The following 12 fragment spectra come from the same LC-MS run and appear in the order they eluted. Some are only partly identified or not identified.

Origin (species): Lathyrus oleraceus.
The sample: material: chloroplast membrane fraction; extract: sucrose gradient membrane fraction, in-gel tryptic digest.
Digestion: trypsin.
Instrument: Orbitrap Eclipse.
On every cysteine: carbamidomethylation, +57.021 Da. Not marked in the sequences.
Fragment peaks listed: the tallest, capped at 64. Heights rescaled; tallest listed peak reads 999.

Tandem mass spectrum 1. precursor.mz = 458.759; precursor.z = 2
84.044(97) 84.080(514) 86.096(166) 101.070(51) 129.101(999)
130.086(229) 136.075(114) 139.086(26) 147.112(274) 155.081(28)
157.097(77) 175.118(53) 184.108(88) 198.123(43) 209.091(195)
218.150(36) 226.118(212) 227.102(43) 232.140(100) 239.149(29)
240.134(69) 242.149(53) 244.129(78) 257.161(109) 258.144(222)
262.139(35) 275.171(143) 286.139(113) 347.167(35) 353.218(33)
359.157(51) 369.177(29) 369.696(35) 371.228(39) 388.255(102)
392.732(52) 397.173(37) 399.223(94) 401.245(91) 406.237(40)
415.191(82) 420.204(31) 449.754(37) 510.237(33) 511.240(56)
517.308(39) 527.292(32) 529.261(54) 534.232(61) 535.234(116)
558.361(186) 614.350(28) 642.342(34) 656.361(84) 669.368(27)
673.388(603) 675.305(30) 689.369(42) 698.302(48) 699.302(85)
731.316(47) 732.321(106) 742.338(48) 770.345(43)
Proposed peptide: DKN[Deamidated]GLLQK
How sure: 99%
Other contenders: n/a
Assignments: 129.101 is y1-H2O, 673.388 is y6, 84.080 is imm. K-NH3, 147.112 is y1, 130.086 is y1-NH3, 258.144 is y2-NH3, 226.118 is b2-H2O, 558.361 is y5, 86.096 is imm. L/I, 275.171 is y2, 286.139 is int. N[Deamidated]GL, 257.161 is y2-H2O, 388.255 is y3, 84.044 is imm. Q-NH3, 399.223 is int. N[Deamidated]GLL, 401.245 is y7(2+), 656.361 is y6-NH3, 244.129 is b2, 529.261 is b5, 392.732 is y7-NH3(2+), 101.070 is imm. Q, 359.157 is b3, 227.102 is b2-NH3, 371.228 is y3-NH3, 449.754 is parent-H2O(2+), 642.342 is b6, 614.350 is a6

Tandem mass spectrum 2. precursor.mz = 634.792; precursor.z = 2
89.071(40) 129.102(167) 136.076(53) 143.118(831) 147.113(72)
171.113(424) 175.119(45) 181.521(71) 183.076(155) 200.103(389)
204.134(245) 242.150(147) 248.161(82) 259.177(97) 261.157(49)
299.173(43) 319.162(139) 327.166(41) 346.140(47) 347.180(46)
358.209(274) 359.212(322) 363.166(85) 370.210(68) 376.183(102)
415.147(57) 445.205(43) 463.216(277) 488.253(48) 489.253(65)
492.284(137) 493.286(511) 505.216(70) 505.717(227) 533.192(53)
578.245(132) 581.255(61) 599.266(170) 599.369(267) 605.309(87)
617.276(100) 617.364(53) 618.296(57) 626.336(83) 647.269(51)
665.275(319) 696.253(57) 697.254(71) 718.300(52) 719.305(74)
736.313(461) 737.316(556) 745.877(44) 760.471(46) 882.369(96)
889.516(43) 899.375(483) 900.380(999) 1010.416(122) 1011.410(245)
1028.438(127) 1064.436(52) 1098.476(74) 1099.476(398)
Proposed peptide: AVAQYASDSGN[Deamidated]GK
How sure: 99%
Other contenders: n/a
Assignments: 143.118 is a2, 899.375 is y9, 736.313 is y8, 171.113 is b2, 665.275 is y7, 463.216 is y5, 204.134 is y2, 129.102 is y1-H2O, 242.150 is b3, 319.162 is y3, 578.245 is y6, 1010.416 is y10-NH3, 376.183 is y4, 363.166 is int. AQY, 1098.476 is y11, 147.113 is y1, 505.216 is y10-H2O(2+), 370.210 is b4, 136.076 is imm. Y, 718.300 is y8-H2O, 647.269 is y7-H2O, 445.205 is y5-H2O, 299.173 is int. VAQ

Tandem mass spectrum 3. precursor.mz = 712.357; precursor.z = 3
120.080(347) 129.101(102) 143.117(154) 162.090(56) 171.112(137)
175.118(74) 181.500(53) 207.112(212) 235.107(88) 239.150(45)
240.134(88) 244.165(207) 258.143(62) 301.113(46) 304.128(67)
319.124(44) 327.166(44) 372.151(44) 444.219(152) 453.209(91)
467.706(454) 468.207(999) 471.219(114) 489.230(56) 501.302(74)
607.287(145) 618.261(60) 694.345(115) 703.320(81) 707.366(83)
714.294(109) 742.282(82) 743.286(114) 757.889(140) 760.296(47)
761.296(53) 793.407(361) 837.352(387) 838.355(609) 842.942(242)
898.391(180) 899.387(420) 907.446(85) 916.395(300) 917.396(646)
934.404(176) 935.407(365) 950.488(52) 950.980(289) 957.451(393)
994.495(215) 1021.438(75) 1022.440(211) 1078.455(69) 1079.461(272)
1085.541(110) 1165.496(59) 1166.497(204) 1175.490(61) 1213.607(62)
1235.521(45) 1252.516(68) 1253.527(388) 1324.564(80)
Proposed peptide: FSSQ[Deamidated]VATSIQKPDEDEKPK
How sure: 98%
Other contenders: n/a
Assignments: 957.451 is y8, 793.407 is y14(2+), 120.080 is imm. F, 950.980 is y17(2+), 842.942 is y15(2+), 994.495 is y18(2+), 207.112 is a2, 244.165 is y2, 757.889 is y13(2+), 1085.541 is y9, 714.294 is int. PDEDEK, 129.101 is y1-H2O, 235.107 is b2, 707.366 is y12(2+), 501.302 is y4, 304.128 is b3-H2O, 1213.607 is y10

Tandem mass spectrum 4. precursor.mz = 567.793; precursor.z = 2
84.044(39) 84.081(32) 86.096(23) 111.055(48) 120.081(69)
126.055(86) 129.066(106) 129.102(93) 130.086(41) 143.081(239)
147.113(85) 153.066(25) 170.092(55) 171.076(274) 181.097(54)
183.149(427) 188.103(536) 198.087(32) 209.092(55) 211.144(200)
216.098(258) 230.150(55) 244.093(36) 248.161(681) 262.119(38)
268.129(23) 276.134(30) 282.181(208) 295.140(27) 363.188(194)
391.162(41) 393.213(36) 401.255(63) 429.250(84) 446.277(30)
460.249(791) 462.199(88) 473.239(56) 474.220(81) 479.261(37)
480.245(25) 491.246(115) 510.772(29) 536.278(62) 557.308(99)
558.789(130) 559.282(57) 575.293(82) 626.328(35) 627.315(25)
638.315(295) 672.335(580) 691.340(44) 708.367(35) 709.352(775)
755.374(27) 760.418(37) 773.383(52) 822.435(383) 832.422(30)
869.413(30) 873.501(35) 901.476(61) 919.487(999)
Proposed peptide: NTPLAFQN[Deamidated]TK
How sure: 99%
Other contenders: n/a
Assignments: 919.487 is y8, 460.249 is y8(2+), 709.352 is y6, 248.161 is y2, 672.335 is int. PLAFQN[Deamidated], 188.103 is a2, 183.149 is int. PL-CO, 822.435 is y7, 638.315 is y5, 216.098 is b2, 282.181 is int. PLA, 211.144 is int. PL, 363.188 is y3, 558.789 is parent-H2O(2+), 491.246 is y4, 557.308 is int. PLAFQ, 129.102 is y1-H2O, 462.199 is int. AFQN[Deamidated], 147.113 is y1, 429.250 is int. PLAF, 474.220 is y4-NH3, 120.081 is imm. F, 901.476 is y8-H2O, 559.282 is parent-NH3(2+), 473.239 is y4-H2O, 230.150 is y2-H2O, 691.340 is y6-H2O, 391.162 is int. FQN[Deamidated], 130.086 is y1-NH3, 84.044 is imm. Q-NH3, 479.261 is b5-H2O, 244.093 is int. QN[Deamidated], 626.328 is b6-H2O, 198.087 is b2-H2O, 84.081 is imm. K-NH3, 276.134 is int. FQ, 869.413 is b8-H2O, 510.772 is y9(2+), 755.374 is b7-NH3, 295.140 is b3-H2O, 480.245 is b5-NH3, 627.315 is b6-NH3, 86.096 is imm. L/I

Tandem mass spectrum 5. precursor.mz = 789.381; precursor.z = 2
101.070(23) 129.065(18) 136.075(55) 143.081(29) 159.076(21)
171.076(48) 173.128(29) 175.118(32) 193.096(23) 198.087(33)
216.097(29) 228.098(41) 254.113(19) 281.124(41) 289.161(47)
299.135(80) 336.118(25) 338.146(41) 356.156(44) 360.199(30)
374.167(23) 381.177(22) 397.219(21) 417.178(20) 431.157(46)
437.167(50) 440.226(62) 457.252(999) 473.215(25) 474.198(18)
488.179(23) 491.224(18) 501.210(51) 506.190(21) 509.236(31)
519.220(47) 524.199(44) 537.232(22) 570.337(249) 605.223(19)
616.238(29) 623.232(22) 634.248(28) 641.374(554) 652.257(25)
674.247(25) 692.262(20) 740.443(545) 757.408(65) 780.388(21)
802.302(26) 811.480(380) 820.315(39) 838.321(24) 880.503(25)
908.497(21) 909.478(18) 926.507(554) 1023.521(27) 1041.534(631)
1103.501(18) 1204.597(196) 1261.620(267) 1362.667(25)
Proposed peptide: GASTGYDN[Deamidated]AVALPAGGR
How sure: 99%
Other contenders: n/a
Assignments: 457.252 is y5, 1041.534 is y11, 641.374 is y7, 926.507 is y10, 740.443 is y8, 811.480 is y9, 1261.620 is y13, 570.337 is y6, 1204.597 is y12, 299.135 is b4-H2O, 440.226 is y5-NH3, 136.075 is imm. Y, 437.167 is int. TGYD, 289.161 is y3, 519.220 is b6-H2O, 356.156 is b5-H2O, 820.315 is b9-H2O, 198.087 is b3-H2O, 175.118 is y1, 509.236 is a6, 360.199 is y4, 216.097 is b3, 634.248 is b7-H2O, 1023.521 is y11-H2O, 336.118 is int. GYD, 652.257 is b7, 1362.667 is y14, 838.321 is b9, 374.167 is b5, 101.070 is a2, 537.232 is b6, 159.076 is int. AS, 909.478 is y10-NH3, 129.065 is b2, 1103.501 is b12-H2O

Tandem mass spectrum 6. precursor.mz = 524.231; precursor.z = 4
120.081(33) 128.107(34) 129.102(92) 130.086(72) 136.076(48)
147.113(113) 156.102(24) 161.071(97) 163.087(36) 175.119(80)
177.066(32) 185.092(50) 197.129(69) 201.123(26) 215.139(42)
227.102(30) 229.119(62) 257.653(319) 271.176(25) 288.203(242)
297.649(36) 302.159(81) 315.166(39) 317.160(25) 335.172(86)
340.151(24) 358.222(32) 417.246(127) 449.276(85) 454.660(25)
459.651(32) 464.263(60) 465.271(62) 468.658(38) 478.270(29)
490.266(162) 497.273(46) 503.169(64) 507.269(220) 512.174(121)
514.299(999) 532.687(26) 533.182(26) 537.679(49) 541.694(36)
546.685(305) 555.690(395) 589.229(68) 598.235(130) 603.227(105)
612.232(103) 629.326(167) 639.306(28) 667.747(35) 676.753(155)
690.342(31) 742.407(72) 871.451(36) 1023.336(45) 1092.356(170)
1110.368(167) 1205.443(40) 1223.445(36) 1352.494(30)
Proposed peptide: SSN[Deamidated]HNHDDDSIEIDPELR
How sure: 45%
Other contenders: SSNHN[Deamidated]HDDDSIEIDPELR (45%)
These differ only in where the modification sits.
Assignments (best match): 514.299 is y4, 555.690 is b10(2+), 257.653 is y4(2+), 546.685 is b10-H2O(2+), 288.203 is y2, 1092.356 is b10-H2O, 1110.368 is b10, 629.326 is y5, 676.753 is b12(2+), 417.246 is y3, 512.174 is b9(2+), 603.227 is b11-H2O(2+), 612.232 is b11(2+), 175.119 is y1, 742.407 is y6, 503.169 is b9-H2O(2+), 229.119 is int. ID, 497.273 is y4-NH3, 1023.336 is b9, 1205.443 is b11-H2O, 315.166 is y5(2+), 871.451 is y7, 1223.445 is b11, 667.747 is b12-H2O(2+), 1352.494 is b12, 227.102 is int. PE, 201.123 is int. SI, 271.176 is y2-NH3, 454.660 is b8(2+)

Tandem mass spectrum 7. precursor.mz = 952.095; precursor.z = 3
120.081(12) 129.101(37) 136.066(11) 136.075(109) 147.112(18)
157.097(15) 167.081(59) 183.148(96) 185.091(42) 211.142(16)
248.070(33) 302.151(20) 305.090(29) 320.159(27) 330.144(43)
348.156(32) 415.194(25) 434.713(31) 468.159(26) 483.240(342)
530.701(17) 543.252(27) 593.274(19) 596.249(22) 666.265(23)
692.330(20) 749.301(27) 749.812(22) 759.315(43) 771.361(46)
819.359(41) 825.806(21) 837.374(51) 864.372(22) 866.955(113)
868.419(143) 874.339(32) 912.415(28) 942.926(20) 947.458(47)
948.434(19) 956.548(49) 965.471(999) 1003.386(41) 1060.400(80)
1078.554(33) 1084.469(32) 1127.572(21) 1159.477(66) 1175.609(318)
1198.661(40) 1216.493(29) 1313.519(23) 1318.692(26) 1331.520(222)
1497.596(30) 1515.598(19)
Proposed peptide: SCGYKYDEGVGDPSYPIPPGYQFEK selected as M+1
How sure: 99%
Other contenders: n/a
Assignments: 965.471 is y8, 483.240 is y8(2+), 1175.609 is y10, 1331.520 is b12, 868.419 is y7, 136.075 is imm. Y, 183.148 is int. PI-CO, 1060.400 is b9, 1159.477 is b10, 167.081 is int. PS-H2O, 947.458 is y8-H2O, 771.361 is y6, 759.315 is b6, 330.144 is int. PSY-H2O, 185.091 is int. PS, 1003.386 is b8, 129.101 is y1-H2O, 1078.554 is y9, 248.070 is b2, 874.339 is b7, 348.156 is int. PSY, 434.713 is y7(2+), 1497.596 is b14-H2O, 1216.493 is b11, 305.090 is b3, 749.301 is b14-H2O(2+), 543.252 is int. PPGYQ, 468.159 is b4, 415.194 is int. PPGY, 666.265 is b12(2+), 1313.519 is b12-H2O, 596.249 is b5, 1515.598 is b14, 593.274 is int. PGYQF, 147.112 is y1, 530.701 is b9(2+), 211.142 is int. PI, 157.097 is int. GV, 120.081 is imm. F

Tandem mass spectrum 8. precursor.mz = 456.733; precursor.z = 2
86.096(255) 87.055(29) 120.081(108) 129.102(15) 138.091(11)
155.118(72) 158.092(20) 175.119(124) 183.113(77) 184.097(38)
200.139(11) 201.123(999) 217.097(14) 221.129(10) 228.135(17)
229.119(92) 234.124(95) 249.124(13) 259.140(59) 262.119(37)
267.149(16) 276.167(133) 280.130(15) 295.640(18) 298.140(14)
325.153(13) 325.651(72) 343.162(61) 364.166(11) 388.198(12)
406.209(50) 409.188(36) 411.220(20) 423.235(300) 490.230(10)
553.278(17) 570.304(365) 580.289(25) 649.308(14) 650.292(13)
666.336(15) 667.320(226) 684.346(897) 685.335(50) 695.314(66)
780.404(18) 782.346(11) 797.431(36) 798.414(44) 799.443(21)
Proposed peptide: N[Deamidated]LNFFTR
How sure: 99%
Other contenders: n/a
Assignments: 201.123 is a2, 684.346 is y5, 570.304 is y4, 423.235 is y3, 86.096 is imm. L/I, 667.320 is y5-NH3, 276.167 is y2, 175.119 is y1, 120.081 is imm. F, 234.124 is int. NF-CO, 229.119 is b2, 343.162 is b3, 259.140 is y2-NH3, 406.209 is y3-NH3, 262.119 is int. NF, 409.188 is int. NFF, 797.431 is y6, 87.055 is imm. N, 158.092 is y1-NH3, 780.404 is y6-NH3, 553.278 is y4-NH3, 228.135 is int. LN, 666.336 is y5-H2O, 325.153 is b3-H2O, 249.124 is int. FT, 200.139 is int. LN-CO, 490.230 is b4, 221.129 is int. FT-CO

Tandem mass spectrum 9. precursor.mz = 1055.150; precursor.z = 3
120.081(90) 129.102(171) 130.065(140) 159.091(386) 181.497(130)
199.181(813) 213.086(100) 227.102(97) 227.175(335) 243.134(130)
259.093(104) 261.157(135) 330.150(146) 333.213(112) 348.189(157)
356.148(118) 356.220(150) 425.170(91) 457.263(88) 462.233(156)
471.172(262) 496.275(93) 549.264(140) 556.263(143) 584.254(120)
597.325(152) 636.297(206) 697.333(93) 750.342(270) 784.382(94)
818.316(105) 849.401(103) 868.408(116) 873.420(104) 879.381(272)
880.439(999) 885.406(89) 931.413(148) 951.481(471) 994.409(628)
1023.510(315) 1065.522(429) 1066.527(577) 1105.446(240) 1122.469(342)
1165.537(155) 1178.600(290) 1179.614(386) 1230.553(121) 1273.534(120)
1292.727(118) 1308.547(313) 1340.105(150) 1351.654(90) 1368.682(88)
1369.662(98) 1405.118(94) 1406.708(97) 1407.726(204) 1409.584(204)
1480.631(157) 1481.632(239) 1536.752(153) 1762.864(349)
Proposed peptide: LLEETTFYDKQWQATWQDENSSNSNK selected as M+1
How sure: 98%
Other contenders: n/a
Assignments: 199.181 is a2, 994.409 is y9, 159.091 is imm. W, 1122.469 is y10, 227.175 is b2, 1308.547 is y11, 879.381 is y8, 750.342 is y7, 1105.446 is y10-NH3, 1481.632 is y13 iso1, 636.297 is y6, 1409.584 is y12, 129.102 is y1-H2O, 1480.631 is y13, 348.189 is y3, 462.233 is y4, 1536.752 is b12-H2O, 356.220 is b3, 549.264 is y5, 261.157 is y2, 243.134 is int. LE, 259.093 is int. EE, 1351.654 is b11-NH3, 120.081 is imm. F, 1368.682 is b11

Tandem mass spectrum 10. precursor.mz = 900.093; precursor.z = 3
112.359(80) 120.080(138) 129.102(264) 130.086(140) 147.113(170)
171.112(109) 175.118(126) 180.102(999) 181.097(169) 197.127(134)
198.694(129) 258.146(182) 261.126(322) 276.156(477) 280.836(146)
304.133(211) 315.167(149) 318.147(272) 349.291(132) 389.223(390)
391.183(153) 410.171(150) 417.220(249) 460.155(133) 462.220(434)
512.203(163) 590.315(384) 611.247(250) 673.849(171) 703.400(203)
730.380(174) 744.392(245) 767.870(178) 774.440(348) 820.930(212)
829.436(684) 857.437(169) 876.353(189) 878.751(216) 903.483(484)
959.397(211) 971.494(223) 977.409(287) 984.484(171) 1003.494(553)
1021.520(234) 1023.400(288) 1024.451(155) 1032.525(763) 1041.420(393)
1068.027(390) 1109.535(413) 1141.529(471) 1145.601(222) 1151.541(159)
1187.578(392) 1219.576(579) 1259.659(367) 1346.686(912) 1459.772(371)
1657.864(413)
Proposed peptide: LM[Oxidation]GVM[Dioxidation]EGGSMPTLSNLEEALKADEK
How sure: 45%
Other contenders: LM[Oxidation]GVMEGGSM[Dioxidation]PTLSNLEEALKADEK (40%)
These differ only in where the modification sits.
Assignments (best match): 1346.686 is y12, 1032.525 is y9, 829.436 is y15(2+), 1219.576 is y23(2+), 903.483 is y8, 276.156 is y2, 1141.529 is y21(2+), 462.220 is y4, 1657.864 is y15, 1041.420 is b10, 389.223 is a4, 590.315 is y5, 1459.772 is y13, 1259.659 is y11, 774.440 is y7, 261.126 is b2, 1023.400 is b10-H2O, 977.409 is b10-CH4SO, 318.147 is b3, 129.102 is y1-H2O, 417.220 is b4, 1145.601 is y10, 820.930 is y15-NH3(2+), 304.133 is int. M[Oxidation]GV, 703.400 is y6, 258.146 is y2-H2O, 730.380 is y13(2+), 673.849 is y12(2+), 147.113 is y1, 391.183 is y3, 315.167 is int. LSN, 130.086 is y1-NH3, 197.127 is b2-CH4SO

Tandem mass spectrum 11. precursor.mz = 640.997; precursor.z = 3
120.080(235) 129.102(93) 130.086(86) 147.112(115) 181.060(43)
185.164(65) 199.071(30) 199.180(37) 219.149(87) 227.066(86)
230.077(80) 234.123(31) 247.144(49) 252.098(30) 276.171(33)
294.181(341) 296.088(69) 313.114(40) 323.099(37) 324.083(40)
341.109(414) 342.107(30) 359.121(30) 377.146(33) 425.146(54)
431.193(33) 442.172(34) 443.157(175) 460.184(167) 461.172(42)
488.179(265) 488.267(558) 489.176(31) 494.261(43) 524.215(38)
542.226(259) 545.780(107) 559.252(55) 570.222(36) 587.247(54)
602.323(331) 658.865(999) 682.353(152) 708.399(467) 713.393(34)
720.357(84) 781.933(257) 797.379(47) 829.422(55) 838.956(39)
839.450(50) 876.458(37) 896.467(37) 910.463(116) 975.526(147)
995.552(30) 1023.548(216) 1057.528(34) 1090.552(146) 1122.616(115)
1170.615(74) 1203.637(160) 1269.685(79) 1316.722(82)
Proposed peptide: EN[Deamidated]NFVILDVRPEAEFK
How sure: 65%
Other contenders: ENN[Deamidated]FVILDVRPEAEFK (35%)
These differ only in where the modification sits.
Assignments (best match): 658.865 is y11(2+), 488.267 is y8(2+), 708.399 is y12(2+), 341.109 is b3-H2O, 294.181 is y2, 602.323 is y10(2+), 488.179 is b4-H2O, 781.933 is y13(2+), 120.080 is imm. F, 1203.637 is y10, 975.526 is y8, 1090.552 is y9, 147.112 is y1, 545.780 is y9(2+), 129.102 is y1-H2O, 219.149 is int. FV-CO, 130.086 is y1-NH3, 227.066 is b2-H2O, 720.357 is y6, 1316.722 is y11, 230.077 is int. N[Deamidated]N, 587.247 is b5-H2O, 247.144 is int. FV, 494.261 is y4, 838.956 is y14(2+), 896.467 is y15(2+), 876.458 is y7, 276.171 is y2-H2O, 377.146 is int. N[Deamidated]NF, 359.121 is b3

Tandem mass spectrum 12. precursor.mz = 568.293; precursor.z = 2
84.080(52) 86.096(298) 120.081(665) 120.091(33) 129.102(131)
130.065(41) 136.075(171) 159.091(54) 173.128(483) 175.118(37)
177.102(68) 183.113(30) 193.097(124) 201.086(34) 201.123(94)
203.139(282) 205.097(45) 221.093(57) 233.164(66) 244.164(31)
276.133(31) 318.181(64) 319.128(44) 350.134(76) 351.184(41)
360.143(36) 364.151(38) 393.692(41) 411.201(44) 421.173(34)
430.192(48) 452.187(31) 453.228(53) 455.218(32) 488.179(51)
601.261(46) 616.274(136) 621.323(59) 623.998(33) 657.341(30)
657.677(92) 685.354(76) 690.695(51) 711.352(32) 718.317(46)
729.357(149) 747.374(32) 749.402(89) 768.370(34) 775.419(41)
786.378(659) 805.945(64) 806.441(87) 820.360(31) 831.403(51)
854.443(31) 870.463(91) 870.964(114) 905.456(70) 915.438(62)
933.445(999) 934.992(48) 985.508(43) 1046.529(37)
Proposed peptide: KN[Deamidated]GEWLGFLA
How sure: 95%
Other contenders: n/a
Assignments: 933.445 is b8, 120.081 is imm. F, 786.378 is b7, 86.096 is imm. L/I, 203.139 is y2, 729.357 is b6, 616.274 is b5, 905.456 is a8, 177.102 is int. GF-CO, 318.181 is int. LGF, 915.438 is b8-H2O, 159.091 is imm. W, 84.080 is imm. K-NH3, 488.179 is int. N[Deamidated]GEW, 430.192 is b4, 205.097 is int. GF, 393.692 is b7(2+), 1046.529 is b9, 768.370 is b7-H2O, 711.352 is b6-H2O